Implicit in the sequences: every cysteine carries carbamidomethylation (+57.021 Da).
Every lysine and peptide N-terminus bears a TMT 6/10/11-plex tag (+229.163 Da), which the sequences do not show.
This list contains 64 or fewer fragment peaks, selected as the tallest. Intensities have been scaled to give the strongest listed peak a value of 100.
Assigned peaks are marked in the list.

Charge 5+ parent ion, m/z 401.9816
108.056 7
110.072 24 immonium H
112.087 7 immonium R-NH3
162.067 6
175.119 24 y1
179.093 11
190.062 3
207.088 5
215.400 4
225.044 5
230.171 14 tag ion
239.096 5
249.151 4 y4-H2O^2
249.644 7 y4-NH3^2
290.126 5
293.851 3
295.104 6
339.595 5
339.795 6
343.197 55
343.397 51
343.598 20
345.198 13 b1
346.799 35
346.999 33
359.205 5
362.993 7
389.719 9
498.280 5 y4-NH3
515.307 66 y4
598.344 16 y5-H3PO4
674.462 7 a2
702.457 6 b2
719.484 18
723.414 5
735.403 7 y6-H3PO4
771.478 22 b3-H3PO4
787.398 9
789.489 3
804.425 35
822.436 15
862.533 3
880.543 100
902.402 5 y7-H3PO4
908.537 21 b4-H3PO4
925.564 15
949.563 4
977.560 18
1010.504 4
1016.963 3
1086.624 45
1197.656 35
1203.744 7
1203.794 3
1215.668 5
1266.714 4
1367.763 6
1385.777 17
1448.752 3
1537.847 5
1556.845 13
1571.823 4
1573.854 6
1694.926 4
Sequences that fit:
1. DKS[+79.9663]HS[+79.9663]HT[+79.9663]PSRR | strong
PTMs: phosphorylation on S3, phosphorylation on S5 and phosphorylation on T7
Error: -1.1 ppm
Backbone bonds with an ion: 4 of 10
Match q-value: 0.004
Protein match: Serine/arginine repetitive matrix protein 2 (SRRM2, Q9UQ35)
Protein positions: 470-480
Precursor neutral mass: 2004.872 Da

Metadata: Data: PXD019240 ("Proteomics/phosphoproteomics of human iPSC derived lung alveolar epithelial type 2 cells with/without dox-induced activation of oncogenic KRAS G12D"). Species of origin: Homo sapiens. The protein sample was treated with trypsin for digestion. Acquisition instrument: Q Exactive HF-X. The software merged each recognised isotope cluster into one peak at charge 1.